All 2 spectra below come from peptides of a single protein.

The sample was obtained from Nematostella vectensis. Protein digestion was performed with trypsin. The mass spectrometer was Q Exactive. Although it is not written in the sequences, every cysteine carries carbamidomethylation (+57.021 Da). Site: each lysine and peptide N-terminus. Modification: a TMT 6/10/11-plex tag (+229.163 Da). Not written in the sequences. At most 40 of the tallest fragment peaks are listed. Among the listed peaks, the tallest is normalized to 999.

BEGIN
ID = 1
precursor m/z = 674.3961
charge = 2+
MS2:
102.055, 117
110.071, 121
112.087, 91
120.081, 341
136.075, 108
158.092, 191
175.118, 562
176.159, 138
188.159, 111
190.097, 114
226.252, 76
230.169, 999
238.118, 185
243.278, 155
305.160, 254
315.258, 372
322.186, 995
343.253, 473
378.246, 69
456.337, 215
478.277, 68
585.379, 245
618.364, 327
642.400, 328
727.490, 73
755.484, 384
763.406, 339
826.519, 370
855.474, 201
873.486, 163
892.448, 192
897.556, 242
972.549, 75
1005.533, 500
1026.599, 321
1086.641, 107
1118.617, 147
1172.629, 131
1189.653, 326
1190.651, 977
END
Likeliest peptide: ILEGLAAEFR (confident)
Explained peaks: immonium E (102.055); immonium R-17 (112.087); immonium F (120.081); y1-17 (158.092); y1 (175.118); whole tag (230.169); y2-17 (305.160); a1 (315.258); y2 (322.186); b1 (343.253); b2 (456.337); b3 (585.379); b4 (642.400); a5 (727.490); b5 (755.484); y7 (763.406); b6 (826.519); y8 (892.448); b7 (897.556); y9 (1005.533); b8 (1026.599)

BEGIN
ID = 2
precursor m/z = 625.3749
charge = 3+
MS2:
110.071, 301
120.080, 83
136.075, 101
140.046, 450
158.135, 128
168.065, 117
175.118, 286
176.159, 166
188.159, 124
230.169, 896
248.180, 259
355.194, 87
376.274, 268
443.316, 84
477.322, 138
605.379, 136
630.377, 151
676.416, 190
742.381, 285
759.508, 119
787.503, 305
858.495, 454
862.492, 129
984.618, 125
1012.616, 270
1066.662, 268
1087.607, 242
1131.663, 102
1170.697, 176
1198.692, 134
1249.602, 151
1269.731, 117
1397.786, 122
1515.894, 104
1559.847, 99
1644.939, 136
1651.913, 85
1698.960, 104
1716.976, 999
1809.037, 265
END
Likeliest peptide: EAKPQWAQTK (confident)
Explained peaks: whole tag (230.169); y1 (376.274); y2 (477.322); y3 (605.379); y4 (676.416); a3 (759.508); b3 (787.503); y5 (862.492); a5 (984.618); b5 (1012.616); y7 (1087.607); a6 (1170.697); b6 (1198.692); b7 (1269.731); b8 (1397.786); y9 (1515.894)

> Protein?
Uncharacterized protein (NEMVEDRAFT_v1g233305, A7SK16).

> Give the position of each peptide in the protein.
ILEGLAAEFR (211-220), EAKPQWAQTK (382-391).

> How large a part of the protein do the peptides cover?
Coverage: 20 of 446 residues, 4%.